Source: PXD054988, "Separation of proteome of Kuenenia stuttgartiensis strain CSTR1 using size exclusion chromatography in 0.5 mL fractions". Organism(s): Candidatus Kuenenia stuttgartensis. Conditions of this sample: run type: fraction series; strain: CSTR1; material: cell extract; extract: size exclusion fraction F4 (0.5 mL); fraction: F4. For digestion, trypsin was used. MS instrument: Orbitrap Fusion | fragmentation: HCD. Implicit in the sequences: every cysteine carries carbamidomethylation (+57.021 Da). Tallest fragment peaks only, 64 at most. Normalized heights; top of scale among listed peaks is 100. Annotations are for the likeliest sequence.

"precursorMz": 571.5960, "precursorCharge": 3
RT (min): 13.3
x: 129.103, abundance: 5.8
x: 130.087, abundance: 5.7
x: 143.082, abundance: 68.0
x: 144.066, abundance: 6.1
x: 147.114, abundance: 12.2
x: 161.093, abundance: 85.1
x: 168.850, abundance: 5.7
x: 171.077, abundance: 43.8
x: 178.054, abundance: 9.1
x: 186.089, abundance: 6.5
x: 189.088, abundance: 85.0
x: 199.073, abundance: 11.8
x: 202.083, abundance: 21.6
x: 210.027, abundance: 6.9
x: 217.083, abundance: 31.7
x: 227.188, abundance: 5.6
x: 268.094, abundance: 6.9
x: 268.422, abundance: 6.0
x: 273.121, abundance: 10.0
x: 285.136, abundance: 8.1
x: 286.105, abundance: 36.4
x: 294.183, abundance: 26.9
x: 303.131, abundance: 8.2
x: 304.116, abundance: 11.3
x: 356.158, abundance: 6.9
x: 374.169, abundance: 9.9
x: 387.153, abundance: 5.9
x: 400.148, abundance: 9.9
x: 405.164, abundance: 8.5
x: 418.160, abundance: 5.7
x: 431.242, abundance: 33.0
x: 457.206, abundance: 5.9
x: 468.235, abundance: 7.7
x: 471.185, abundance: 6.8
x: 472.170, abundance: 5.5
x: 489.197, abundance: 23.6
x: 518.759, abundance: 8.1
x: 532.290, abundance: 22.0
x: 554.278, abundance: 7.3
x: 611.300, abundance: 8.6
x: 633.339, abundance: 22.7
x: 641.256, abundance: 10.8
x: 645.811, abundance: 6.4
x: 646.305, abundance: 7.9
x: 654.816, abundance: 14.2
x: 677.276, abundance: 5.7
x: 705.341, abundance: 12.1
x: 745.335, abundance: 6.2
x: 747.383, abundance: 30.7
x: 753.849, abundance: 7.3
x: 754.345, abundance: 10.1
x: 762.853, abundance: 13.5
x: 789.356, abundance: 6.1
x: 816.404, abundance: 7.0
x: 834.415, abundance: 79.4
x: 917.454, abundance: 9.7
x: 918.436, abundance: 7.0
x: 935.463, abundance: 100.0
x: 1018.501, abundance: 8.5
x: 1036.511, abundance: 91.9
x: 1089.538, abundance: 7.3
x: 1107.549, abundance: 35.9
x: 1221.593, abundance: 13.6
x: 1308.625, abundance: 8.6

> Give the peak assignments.
147.11 -> y1 +K; 294.18 -> y2 +F; 431.24 -> y3 +H; 532.29 -> y4 +T; 633.34 -> y5 +T; 747.38 -> y6 +N; 834.42 -> y7 +S; 935.46 -> y8 +T; 468.24 -> y8 2+; 1036.51 -> y9 +T; 518.76 -> y9 2+; 1107.55 -> y10 +A; 554.28 -> y10 2+; 1221.59 -> y11 +N; 611.30 -> y11 2+; 1308.63 -> y12 +S; 654.82 -> y12 2+; 705.34 -> y13 2+ +T; 762.85 -> y14 2+ +D; 189.09 -> b2 +ST; 304.12 -> b3 +D; 405.16 -> b4 +T; 677.28 -> b7 +SNA; 129.10 -> y1-H2O; 130.09 -> y1-NH3; 816.40 -> y7-H2O; 917.45 -> y8-H2O; 918.44 -> y8-NH3; 1018.50 -> y9-H2O; 1089.54 -> y10-H2O; 645.81 -> y12-H2O 2+; 646.31 -> y12-NH3 2+; 753.85 -> y14-H2O 2+; 754.35 -> y14-NH3 2+; 171.08 -> b2-H2O; 286.11 -> b3-H2O; 387.15 -> b4-H2O; 161.09 -> a2; 186.09 -> NA internal; 199.07 -> TD-H2O internal; 202.08 -> SN internal; 217.08 -> TD internal; 273.12 -> SNA internal; 285.14 -> HF internal; 303.13 -> TSN internal; 374.17 -> TSNA internal; 418.16 -> DTSN internal

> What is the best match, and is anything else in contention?
STDTSNATTSNTTHFK
Confidence: 0.99